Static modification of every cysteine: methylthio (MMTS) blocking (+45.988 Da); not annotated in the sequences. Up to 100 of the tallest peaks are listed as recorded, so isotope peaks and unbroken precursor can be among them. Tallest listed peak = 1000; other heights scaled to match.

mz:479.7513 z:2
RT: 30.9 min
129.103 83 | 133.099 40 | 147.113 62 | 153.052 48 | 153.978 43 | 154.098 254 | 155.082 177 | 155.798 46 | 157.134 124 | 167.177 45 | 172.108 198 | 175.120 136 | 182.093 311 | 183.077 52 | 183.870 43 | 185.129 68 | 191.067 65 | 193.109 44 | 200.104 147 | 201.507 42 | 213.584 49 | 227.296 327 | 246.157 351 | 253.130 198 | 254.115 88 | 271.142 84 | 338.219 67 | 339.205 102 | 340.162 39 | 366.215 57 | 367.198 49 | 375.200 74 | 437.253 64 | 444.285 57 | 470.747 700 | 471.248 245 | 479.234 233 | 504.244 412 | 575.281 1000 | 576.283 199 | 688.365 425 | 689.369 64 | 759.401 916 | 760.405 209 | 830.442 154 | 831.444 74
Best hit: QAALAEEAR
Posterior probability: 99%
Could also be: -
Mods: none | Formula: C39H67N13O15 | Theoretical neutral mass: 957.4880 Da | Precursor error: +0.1 ppm | Explained intensity: 77% | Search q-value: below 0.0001 | Measured neutral mass: 957.488 Da | Order taken from the database: none
Labelled peaks: int AL-28 = 157.134; a2 = 172.108; y1 = 175.120; b2-18 = 182.093; b2-17 = 183.077; int AL = 185.129; b2 = 200.104; y2 = 246.157; b3-18 = 253.130; b3-17 = 254.115; b3 = 271.142; b4-18 = 366.215; b4-17 = 367.198; y3 = 375.200; b5-18 = 437.253; p-18^2 = 470.747; p-18^2 13C = 471.248; y4 = 504.244; y5 = 575.281; y5 13C = 576.283; y6 = 688.365; y6 13C = 689.369; y7 = 759.401; y7 13C = 760.405; y8 = 830.442; y8 13C = 831.444

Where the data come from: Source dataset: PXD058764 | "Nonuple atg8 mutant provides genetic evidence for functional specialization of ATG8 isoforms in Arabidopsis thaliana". Sample organism: Arabidopsis thaliana. Recorded for this sample: strain: Col-0; material: seedlings, 7-day-old; extract: streptavidin pull-down of biotinylated proteins, on-bead trypsin digest. The proteins had been digested by trypsin. Run on Orbitrap Exploris 480, fragmented with HCD.